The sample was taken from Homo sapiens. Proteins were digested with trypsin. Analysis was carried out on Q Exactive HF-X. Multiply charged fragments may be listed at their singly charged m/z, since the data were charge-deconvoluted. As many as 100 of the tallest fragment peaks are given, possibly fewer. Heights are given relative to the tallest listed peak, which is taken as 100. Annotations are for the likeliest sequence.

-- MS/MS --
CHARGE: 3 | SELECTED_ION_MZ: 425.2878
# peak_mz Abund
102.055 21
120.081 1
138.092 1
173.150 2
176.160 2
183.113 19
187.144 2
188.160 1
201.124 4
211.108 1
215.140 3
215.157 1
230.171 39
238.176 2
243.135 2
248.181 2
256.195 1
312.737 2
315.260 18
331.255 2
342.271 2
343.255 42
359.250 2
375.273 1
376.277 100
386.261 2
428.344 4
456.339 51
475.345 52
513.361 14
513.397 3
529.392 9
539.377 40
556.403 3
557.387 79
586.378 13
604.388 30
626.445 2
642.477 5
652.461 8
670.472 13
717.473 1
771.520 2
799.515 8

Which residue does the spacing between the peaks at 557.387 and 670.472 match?
The separation is 113.085, consistent with leucine or isoleucine (L/I) at residue mass 113.084.

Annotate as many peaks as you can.
376.28 y1 +K[+229.1629], 475.35 y2 +V, 238.18 y2²⁺, 604.39 y3 +E, 717.47 y4 +I, 343.26 b1 +[+229.1629]-I, 456.34 b2 +L, 557.39 b3 +T, 670.47 b4 +I, 799.52 b5 +E, 359.25 y1-NH3, 586.38 y3-H2O, 539.38 b3-H2O, 652.46 b4-H2O, 315.26 a1, 428.34 a2, 529.39 a3, 642.48 a4, 771.52 a5, 187.14 LT-CO internal, 215.14 LT internal, 243.14 IE internal, 102.06 imm. E, 230.17 tag ion

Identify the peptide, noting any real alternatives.
[+229.1629]-ILTIEVK[+229.1629] - 0.99

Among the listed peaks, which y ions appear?
y1, y2, y3 and y4.

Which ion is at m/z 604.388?
Identity of m/z 604.388: y3 - the last 3 residues (EVK), charge 1+.